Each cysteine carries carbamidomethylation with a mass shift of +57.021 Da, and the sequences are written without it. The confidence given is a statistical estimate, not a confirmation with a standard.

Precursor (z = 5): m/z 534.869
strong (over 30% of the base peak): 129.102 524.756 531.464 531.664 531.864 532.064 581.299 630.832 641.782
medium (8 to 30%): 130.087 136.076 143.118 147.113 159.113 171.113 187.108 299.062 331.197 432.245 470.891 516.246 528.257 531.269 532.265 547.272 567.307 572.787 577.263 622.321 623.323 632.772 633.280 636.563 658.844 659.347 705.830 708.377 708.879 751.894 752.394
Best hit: KRKEFEDDLVKESSSCGKDTPSK (90%)
Intensity explained: 75%; Cleavages seen: 9 of 22; Organism: Homo sapiens; Order not shown by the fragments: K1-D8, S13-K18, P21-S22
Assigned peaks:
- y1+, 147.113
- y3+, 331.197
- y4+, 432.245
- y5+, 547.272
- y11++, 577.263
- y12++, 641.782
- y13++, 705.830
- y13+++, 470.891
- b8++, 524.756
- b9++, 581.299
- b10++, 630.832
- y1-H2O+, 129.102
- y1-NH3+, 130.087
- y12-H2O++, 632.772
- b8-NH3++, 516.246
- b9-NH3++, 572.787
- b10-NH3++, 622.321
- parent-H2O^5, 531.269
- parent-NH3^5, 531.464
- parent-NH3^5 isotope, 531.664
- parent-NH3^5 2nd isotope, 531.864
- parent-NH3^5 3rd isotope, 532.064

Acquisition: The biological material was derived from Homo sapiens. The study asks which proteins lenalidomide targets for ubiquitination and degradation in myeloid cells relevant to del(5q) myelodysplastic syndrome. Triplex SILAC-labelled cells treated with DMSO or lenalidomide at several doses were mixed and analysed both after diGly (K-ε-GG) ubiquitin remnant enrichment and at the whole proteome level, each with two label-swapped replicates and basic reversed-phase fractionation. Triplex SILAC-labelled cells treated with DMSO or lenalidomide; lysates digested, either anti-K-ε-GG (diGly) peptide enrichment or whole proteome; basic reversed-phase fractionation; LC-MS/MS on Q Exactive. The sample: extract: whole proteome; method: triplex SILAC (light/medium/heavy), basic reversed-phase fractionation, Q Exactive; silac mix: light DMSO, medium lenalidomide 1 uM, heavy lenalidomide 10 uM; fraction: 11. Protein cleavage by trypsin. For these spectra the fragmentation method was HCD.